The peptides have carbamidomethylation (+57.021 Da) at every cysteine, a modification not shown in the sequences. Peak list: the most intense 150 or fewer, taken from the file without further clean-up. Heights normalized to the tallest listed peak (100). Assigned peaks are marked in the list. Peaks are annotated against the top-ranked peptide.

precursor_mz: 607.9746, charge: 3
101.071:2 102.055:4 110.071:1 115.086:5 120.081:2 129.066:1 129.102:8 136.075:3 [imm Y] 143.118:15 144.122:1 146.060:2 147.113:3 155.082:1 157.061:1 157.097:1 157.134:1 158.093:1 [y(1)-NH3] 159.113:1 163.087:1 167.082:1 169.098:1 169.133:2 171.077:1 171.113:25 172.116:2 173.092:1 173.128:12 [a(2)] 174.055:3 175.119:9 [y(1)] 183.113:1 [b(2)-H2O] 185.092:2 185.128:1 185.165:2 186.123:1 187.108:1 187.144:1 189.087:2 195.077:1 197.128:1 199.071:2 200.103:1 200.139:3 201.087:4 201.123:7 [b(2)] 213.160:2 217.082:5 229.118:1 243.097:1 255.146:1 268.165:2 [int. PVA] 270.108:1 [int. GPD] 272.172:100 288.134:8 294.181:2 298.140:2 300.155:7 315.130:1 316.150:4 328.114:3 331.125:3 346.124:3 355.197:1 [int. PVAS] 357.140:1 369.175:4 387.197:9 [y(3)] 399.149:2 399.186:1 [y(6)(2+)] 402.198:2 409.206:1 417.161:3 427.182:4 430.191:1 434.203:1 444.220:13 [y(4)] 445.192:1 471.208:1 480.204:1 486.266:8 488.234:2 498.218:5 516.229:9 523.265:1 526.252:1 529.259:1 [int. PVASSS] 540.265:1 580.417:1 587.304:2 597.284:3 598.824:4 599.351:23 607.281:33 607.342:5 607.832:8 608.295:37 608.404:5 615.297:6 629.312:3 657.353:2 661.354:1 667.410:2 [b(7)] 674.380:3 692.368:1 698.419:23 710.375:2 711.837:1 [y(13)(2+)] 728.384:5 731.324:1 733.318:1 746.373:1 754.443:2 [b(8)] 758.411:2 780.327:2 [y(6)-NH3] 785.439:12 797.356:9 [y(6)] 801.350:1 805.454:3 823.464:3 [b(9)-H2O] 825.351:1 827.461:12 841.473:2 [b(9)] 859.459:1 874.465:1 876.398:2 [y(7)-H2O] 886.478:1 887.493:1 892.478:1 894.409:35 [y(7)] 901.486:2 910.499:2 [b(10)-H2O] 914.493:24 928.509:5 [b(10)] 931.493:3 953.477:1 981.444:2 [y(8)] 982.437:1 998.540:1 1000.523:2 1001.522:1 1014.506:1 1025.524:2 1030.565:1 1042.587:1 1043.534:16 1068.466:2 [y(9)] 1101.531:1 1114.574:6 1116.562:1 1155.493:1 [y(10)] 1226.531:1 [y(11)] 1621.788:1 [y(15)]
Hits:
- TVAKPVASSSPW(kyn)YGPDR - fairly confident, 85%
- anything else - doubtful, 15%
PTMs: oxidation to kynurenine on W12
Elemental formula: C81H124N22O26
Precursor error: -2.1 ppm
Share of listed intensity explained: 19%
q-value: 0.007
Observed mass: 1820.902 Da

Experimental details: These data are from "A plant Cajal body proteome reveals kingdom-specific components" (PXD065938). The sample derives from Nicotiana benthamiana. Conditions of this sample: material: leaf nuclear fractions and isolated Cajal bodies; extract: fluorescence-activated sorted nuclei and particles, crosslink reversed; method: label-free, Orbitrap Exploris 480, top20 HCD; pooled peak list. Enzyme: trypsin. Fragment m/z values are singly charged equivalents where a charge could be assigned, and as recorded otherwise.